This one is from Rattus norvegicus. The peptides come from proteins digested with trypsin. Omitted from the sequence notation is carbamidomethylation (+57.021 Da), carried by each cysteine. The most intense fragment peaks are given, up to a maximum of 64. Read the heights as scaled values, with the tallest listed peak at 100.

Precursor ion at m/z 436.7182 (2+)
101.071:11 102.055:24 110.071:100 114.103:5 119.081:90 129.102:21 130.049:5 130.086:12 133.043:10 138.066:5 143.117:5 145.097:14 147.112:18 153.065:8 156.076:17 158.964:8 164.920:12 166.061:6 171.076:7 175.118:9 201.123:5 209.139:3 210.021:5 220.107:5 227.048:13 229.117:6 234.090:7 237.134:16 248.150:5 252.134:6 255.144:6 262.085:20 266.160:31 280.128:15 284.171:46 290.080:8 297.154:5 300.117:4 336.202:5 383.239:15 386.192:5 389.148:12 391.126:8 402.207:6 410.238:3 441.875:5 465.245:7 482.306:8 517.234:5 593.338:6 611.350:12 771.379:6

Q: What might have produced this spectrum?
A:
1. TCEVVHK	99%

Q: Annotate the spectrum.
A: 102.06 imm(E), 110.07 imm(H), 129.10 y1-H2O, 130.09 y1-NH3, 133.04 imm(C(cam)), 147.11 y1, 234.09 a2, 262.09 b2, 266.16 y2-H2O, 284.17 y2, 336.20 int VVH, 383.24 y3, 386.19 y6++, 389.15 int CEV, 391.13 b3, 465.25 int EVVH, 482.31 y4, 593.34 y5-H2O, 611.35 y5, 771.38 y6